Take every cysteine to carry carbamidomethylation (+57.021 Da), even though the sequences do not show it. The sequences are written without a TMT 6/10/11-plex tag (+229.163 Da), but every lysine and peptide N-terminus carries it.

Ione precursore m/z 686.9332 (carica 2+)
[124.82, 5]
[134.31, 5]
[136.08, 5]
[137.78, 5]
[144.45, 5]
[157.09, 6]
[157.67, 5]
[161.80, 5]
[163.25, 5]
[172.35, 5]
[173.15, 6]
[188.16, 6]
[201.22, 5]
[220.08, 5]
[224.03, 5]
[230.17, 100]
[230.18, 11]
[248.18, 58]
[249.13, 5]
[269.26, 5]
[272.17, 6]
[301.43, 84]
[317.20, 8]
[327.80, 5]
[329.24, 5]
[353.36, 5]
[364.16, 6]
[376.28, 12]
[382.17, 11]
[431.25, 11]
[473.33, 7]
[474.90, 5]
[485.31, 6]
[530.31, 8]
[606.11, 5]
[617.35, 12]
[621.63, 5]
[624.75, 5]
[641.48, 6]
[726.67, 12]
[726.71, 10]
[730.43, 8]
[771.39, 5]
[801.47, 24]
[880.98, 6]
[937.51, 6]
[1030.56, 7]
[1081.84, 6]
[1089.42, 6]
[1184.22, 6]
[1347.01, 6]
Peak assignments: 473.33 y2, 317.20 b1, 431.25 b2, 530.31 b3, 617.35 b4, 730.43 b5, 801.47 b6, 230.17 cleaved tag
Interpretation: SNVSIAVKP
ID confidence: probable, 90%
Mods: only the fixed ones
Chemical formula: C56[13C]8H111N13[15N]2O17
Intensity explained: 31%
Backbone bonds with an ion: 7 of 8
Protein: Protein arginine N-methyltransferase 9 (Prmt9, Q3U3W5)
Residues whose order the peaks leave open: K8-P9

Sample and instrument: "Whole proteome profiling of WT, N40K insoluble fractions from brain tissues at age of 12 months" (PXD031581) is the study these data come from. The material is from Mus musculus. Proteins were subjected to digestion with trypsin. Mass spectrometer Q Exactive HF, fragmentation HCD.